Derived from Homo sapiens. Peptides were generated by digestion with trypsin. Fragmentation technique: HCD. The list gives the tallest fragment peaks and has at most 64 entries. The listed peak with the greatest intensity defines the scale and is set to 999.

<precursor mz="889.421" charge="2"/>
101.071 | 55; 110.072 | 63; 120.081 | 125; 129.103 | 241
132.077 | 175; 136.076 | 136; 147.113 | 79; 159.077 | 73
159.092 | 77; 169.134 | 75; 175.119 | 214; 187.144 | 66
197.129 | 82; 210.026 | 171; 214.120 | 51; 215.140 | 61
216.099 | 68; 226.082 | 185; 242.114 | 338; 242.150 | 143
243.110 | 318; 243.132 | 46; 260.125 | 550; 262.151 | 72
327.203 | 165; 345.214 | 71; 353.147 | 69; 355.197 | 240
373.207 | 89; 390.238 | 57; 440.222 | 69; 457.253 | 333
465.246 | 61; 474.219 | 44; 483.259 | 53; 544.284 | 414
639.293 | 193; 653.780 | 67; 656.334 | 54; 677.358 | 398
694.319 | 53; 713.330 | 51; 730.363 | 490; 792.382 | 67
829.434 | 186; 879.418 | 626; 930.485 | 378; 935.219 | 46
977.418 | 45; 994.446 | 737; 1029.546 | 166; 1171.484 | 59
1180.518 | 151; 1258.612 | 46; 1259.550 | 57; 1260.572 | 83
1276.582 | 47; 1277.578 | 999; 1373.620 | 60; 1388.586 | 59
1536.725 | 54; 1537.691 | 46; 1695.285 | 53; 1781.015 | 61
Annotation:
| m/z | ion |
|---|---|
| 101.071 | imm. Q |
| 159.077 | b2 |
| 159.092 | imm. W |
| 175.119 | y1 |
| 187.144 | int(TL-CO) |
| 197.129 | int(TL-H2O) |
| 215.140 | int(TL) |
| 242.114 | b3-H2O |
| 242.150 | int(LQ) |
| 260.125 | b3 |
| 262.151 | y2 |
| 345.214 | a4 |
| 355.197 | b4-H2O |
| 373.207 | b4 |
| 483.259 | b5-H2O |
| 639.293 | y11++ |
| 677.358 | y6 |
| 694.319 | y12-H2O++ |
| 792.382 | y7 |
| 879.418 | y8 |
| 977.418 | y9-NH3 |
| 994.446 | y9 |
| 1171.484 | b11-NH3 |
| 1180.518 | y10 |
| 1277.578 | y11 |
Best candidate: TGTLQPWN[+0.9840]SDSTLNSR [very high]
Mods: deamidation on N8
Formula: C74H116N22O29
Organism: Homo sapiens
Neutral mass: 1776.827 Da
Order taken from the database: T1-G2, S11-N14